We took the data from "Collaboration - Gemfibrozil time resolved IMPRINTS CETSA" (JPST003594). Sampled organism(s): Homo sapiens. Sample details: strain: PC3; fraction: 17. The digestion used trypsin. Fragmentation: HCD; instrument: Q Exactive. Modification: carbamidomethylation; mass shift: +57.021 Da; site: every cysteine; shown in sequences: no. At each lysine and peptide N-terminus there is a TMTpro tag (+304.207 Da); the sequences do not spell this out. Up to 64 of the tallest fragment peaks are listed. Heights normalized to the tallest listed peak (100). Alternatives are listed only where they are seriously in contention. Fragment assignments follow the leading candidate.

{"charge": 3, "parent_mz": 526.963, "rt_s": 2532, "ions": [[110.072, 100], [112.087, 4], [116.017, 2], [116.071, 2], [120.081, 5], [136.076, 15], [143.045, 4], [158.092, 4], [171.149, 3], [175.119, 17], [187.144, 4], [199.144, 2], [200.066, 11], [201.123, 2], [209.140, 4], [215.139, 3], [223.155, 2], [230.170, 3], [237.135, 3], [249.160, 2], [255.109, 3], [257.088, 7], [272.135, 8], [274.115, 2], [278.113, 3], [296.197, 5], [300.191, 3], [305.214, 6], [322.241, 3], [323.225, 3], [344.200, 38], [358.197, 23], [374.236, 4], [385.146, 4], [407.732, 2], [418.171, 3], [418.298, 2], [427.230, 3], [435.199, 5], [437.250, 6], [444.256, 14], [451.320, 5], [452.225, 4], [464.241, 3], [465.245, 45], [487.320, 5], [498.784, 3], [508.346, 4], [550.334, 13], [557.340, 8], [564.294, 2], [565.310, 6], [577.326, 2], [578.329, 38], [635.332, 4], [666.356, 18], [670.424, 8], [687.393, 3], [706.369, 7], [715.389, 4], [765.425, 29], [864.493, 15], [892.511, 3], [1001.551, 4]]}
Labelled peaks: 175.12 -> y(1) +R; 452.23 -> y(3) +YN; 565.31 -> y(4) +L; 666.36 -> y(5) +T; 765.43 -> y(6) +V; 864.49 -> y(7) +V; 1001.55 -> y(8) +H; 465.25 -> b(1) +C; 578.33 -> b(2) +L; 715.39 -> b(3) +H; 358.20 -> b(3)^2+; 407.73 -> b(4)^2+ +V; 158.09 -> y(1)-NH3; 272.14 -> y(2)-NH3; 435.20 -> y(3)-NH3; 498.78 -> b(6)-H2O^2+; 437.25 -> a(1); 550.33 -> a(2); 687.39 -> a(3); 171.15 -> internal VV-CO; 187.14 -> internal TL-CO; 199.14 -> internal VV; 201.12 -> internal VT; 209.14 -> internal HV-CO; 215.14 -> internal TL; 237.14 -> internal HV; 278.11 -> internal YN; 300.19 -> internal VVT; 110.07 -> Imm-H; 112.09 -> Imm-R-NH3; 136.08 -> Imm-Y; 305.21 -> whole tag
Best hit: CLHVVTLYNR (99%)
Molecular formula: C64[13C]7H116N18[15N]2O18S
Theoretical neutral mass: 1577.8673 Da
Matched intensity: 70%
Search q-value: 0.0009
Species: Homo sapiens
Precursor neutral mass: 1577.867 Da
Residues whose order the peaks leave open: Y8-N9